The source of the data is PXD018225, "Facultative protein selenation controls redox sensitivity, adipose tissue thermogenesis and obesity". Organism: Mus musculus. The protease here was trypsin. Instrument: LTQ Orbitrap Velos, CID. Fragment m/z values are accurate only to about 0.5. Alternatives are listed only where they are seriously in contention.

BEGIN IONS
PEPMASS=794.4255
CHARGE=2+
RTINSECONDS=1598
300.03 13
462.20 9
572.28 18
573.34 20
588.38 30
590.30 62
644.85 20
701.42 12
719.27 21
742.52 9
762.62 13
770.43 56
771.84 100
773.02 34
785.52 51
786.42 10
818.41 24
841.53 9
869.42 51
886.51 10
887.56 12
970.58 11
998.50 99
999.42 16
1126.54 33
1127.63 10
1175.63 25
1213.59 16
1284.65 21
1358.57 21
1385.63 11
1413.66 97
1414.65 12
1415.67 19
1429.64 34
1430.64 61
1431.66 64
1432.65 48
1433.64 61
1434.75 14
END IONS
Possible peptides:
#1 C[Nethylmaleimide]AIK[TMT6plex]VEQSAER (prob. 99%)
Monoisotopic mass: 1586.8289 Da
Explained intensity: 56%
Bonds covered: 9 of 10
Precursor neutral mass: 1586.836 Da
Fragment assignments: b2+ at 300.03; y4+ at 462.20; y5-H2O+ at 572.28; y8++ at 588.38; y5+ at 590.30; y9++ at 644.85; y6+ at 719.27; a4+ at 742.52; b4+ at 770.43; p-H2O++ at 785.52; y7+ at 818.41; b5+ at 869.42; b6+ at 998.50; b6+ isotope at 999.42; b7+ at 1126.54; b7+ isotope at 1127.63; y8+ at 1175.63; b8+ at 1213.59; b9+ at 1284.65; a10+ at 1385.63; b10+ at 1413.66; b10+ isotope at 1414.65